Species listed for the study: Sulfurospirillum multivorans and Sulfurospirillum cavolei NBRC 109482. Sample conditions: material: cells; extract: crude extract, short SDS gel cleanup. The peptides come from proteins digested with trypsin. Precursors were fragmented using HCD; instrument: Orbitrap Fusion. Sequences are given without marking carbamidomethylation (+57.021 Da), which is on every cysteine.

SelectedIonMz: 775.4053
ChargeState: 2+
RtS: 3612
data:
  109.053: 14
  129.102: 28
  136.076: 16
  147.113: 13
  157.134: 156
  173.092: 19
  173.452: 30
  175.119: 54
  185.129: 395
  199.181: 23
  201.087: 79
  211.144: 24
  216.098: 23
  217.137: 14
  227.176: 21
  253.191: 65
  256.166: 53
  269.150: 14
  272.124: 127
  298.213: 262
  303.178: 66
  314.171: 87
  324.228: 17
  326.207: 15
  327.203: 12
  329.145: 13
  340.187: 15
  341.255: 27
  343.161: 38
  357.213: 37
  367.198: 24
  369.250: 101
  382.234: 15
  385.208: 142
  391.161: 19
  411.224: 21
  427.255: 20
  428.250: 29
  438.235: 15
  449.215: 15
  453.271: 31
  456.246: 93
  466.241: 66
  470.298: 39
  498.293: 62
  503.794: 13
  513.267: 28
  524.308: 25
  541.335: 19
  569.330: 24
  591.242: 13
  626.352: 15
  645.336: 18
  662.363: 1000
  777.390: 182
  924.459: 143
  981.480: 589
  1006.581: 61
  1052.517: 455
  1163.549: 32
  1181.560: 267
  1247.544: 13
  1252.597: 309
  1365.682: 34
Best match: ALIAEAGFDPVYGAR - 0.99
Monoisotopic mass: 1548.7936 Da
Precursor error: +1.6 ppm
Share of listed intensity explained: 86%
Measured neutral mass: 1548.796 Da
Peaks accounted for:
m/z 136.08: Y immonium
m/z 157.13: a(2)
m/z 173.09: int AE-CO
m/z 175.12: y(1)
m/z 185.13: b(2)
m/z 199.18: int LI-CO
m/z 201.09: int AE
m/z 227.18: int LI
m/z 272.12: int AEA
m/z 298.21: b(3)
m/z 303.18: y(3)
m/z 314.17: int IAE
m/z 329.15: int AEAG
m/z 341.26: a(4)
m/z 369.25: b(4)
m/z 385.21: int IAEA
m/z 391.16: int AGFD
m/z 427.26: int LIAE
m/z 449.22: y(4)-NH3
m/z 466.24: y(4)
m/z 470.30: a(5)
m/z 498.29: b(5)
m/z 541.34: a(6)
m/z 569.33: b(6)
m/z 626.35: b(7)
m/z 645.34: y(6)-NH3
m/z 662.36: y(6)
m/z 777.39: y(7)
m/z 924.46: y(8)
m/z 981.48: y(9)
m/z 1052.52: y(10)
m/z 1163.55: y(11)-H2O
m/z 1181.56: y(11)
m/z 1252.60: y(12)
m/z 1365.68: y(13)